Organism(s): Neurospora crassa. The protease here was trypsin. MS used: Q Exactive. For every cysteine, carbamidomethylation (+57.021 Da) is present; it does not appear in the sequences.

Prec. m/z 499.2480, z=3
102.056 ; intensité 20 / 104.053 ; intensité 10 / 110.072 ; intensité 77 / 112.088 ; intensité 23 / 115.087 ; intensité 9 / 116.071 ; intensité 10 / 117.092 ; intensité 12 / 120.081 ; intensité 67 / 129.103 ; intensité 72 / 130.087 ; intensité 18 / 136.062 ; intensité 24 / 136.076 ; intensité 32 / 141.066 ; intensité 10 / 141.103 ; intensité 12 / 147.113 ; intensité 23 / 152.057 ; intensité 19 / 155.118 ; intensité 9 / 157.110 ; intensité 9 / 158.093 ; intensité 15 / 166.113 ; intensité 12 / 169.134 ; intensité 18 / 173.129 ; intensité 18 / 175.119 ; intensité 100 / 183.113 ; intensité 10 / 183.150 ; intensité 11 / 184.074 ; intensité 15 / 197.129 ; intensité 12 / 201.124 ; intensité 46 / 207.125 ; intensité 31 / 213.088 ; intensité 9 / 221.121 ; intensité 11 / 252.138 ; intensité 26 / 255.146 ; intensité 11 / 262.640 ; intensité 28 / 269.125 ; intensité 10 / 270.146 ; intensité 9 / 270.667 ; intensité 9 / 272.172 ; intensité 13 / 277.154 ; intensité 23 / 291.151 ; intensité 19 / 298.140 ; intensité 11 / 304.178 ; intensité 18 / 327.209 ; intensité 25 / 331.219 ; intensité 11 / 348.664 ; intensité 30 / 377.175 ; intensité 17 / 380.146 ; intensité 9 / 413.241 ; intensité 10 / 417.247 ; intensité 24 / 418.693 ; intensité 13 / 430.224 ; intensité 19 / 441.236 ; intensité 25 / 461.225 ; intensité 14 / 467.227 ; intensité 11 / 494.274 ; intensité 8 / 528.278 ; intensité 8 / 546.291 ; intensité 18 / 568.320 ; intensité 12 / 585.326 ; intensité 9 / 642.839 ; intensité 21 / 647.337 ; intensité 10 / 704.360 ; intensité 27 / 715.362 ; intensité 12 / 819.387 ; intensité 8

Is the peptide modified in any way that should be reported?
Yes, it is modified: phosphorylation on S3.

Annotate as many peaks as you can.
y1 +R	175.119
y2 +R	331.219
y2^2	166.113
y4^2 +GD	252.138
y7^2 +LQD	430.224
y8^2 +K	494.274
y1-H2O	157.110
y1-NH3	158.093
y10-H3PO4^2	585.326
y11-H3PO4^2	642.839
b3-H3PO4	298.140
a2	201.124
imm(R-NH3)	112.088

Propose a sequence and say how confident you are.
LDS(ph)LKLQDGDRR, 0.99